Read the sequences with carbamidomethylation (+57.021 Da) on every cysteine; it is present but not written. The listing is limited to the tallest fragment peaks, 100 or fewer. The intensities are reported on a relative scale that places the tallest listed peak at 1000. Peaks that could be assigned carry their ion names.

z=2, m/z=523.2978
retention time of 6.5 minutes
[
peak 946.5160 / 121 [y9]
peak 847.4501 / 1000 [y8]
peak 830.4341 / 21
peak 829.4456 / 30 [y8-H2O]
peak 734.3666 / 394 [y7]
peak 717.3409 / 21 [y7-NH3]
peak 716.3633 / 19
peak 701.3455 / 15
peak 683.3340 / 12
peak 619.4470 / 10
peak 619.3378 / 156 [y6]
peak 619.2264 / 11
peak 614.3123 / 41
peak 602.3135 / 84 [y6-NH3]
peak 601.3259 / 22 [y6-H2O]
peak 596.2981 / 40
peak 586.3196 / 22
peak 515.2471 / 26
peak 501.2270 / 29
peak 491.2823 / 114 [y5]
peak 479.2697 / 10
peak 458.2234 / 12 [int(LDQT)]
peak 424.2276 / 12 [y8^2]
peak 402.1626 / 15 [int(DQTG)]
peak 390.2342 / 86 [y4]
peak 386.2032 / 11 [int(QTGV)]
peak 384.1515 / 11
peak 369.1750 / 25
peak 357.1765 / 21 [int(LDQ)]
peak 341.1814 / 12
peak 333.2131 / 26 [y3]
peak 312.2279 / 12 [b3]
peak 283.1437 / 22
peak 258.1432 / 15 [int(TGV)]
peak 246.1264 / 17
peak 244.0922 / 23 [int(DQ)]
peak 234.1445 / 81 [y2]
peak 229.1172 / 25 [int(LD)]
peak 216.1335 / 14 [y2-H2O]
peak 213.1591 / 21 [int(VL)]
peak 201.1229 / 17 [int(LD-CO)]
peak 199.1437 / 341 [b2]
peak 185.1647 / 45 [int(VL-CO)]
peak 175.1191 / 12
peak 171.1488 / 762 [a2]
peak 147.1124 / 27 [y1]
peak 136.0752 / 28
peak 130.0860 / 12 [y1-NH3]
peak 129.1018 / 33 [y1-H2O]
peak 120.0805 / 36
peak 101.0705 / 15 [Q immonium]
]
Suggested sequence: VVLDQTGVSK
Est. probability: 99%
Modified residues: none | Molecular formula: C45H80N12O16 | Mass error: -0.5 ppm | Explained intensity: 89% | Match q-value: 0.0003 | Order taken from the database: none

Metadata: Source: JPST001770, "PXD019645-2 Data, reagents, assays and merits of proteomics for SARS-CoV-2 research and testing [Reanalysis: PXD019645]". enzyme=trypsin. The experiment used Orbitrap Fusion Lumos as its mass spectrometer.